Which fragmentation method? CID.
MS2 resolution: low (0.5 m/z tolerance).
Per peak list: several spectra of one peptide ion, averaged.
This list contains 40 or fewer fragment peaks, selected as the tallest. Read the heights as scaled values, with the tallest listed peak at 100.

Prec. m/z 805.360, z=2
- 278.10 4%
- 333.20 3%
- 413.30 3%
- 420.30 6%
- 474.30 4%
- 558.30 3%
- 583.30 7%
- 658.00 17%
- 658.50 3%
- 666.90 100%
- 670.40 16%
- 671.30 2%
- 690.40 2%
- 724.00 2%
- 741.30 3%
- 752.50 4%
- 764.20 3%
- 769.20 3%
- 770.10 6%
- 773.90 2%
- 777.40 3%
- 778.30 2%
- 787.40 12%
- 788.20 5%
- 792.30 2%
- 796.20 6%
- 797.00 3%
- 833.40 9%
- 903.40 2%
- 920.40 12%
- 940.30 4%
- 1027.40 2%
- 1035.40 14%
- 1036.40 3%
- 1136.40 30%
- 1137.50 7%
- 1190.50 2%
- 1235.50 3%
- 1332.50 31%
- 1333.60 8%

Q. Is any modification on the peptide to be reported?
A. No, none.

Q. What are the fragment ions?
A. 278.10 (b2), 333.20 (y3), 420.30 (y4), 474.30 (b4), 558.30 (b5-NH3), 583.30 (y5), 658.00 (y12-H2O^2+), 666.90 (y12^2+), 670.40 (y6), 671.30 (y6 iso1), 690.40 (b6), 724.00 (y13^2+), 777.40 (b7), 833.40 (y7), 903.40 (y8-NH3), 920.40 (y8), 940.30 (b8), 1027.40 (b9), 1035.40 (y9), 1036.40 (y9 iso1), 1136.40 (y10), 1137.50 (y10 iso1), 1190.50 (b10), 1235.50 (y11), 1332.50 (y12), 1333.60 (y12 iso1)

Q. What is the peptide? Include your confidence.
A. YNPVTDSYSYSSAR
How sure: 99%

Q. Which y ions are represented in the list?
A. y3, y4, y5, y6, y7, y8, y9, y10, y11, y12 and y13.

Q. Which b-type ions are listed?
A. b2, b4, b6, b7, b8, b9 and b10.